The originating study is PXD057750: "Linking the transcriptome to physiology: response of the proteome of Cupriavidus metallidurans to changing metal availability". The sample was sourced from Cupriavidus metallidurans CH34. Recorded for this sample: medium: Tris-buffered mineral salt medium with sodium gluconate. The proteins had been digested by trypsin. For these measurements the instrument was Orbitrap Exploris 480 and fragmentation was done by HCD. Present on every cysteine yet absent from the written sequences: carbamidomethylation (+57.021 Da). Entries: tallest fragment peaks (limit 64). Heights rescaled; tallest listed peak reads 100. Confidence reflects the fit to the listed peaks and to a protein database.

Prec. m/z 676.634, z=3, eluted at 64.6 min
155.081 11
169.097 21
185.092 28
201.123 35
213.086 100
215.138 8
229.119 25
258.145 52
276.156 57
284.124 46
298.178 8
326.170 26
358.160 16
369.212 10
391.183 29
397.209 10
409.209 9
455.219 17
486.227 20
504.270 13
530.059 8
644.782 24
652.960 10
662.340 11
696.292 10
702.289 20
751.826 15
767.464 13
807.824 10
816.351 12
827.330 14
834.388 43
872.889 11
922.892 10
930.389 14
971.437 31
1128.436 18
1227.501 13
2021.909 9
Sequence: APDLEVDGEMHGDSALDEK (99%)
PTMs: none
Elemental formula: C83H130N22O35S
Monoisotopic mass: 2026.8790 Da
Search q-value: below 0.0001
From protein: Fused malic enzyme oxidoreductase phosphotransacetylase (maeB1, Q1LIV8)
Location: 762-780
Species: Cupriavidus metallidurans
Observed mass: 2026.880 Da
Order not shown by the fragments: G8-M10, G12-D13, S14-A15, E18-K19
Fragment annotation: 276.156 y2, 391.183 y3, 504.270 y4, 662.340 y6, 834.388 y8, 971.437 y9, 486.227 y9 2+, 644.782 y12 2+, 702.289 y13 2+, 751.826 y14 2+, 816.351 y15 2+, 872.889 y16 2+, 652.960 y18 3+, 169.097 b2, 284.124 b3, 397.209 b4, 258.145 y2-H2O, 807.824 y15-NH3 2+, 369.212 a4, 185.092 internal PD-CO, 201.123 internal DL-CO, 213.086 internal PD, 229.119 internal DL, 326.170 internal PDL, 358.160 internal DLE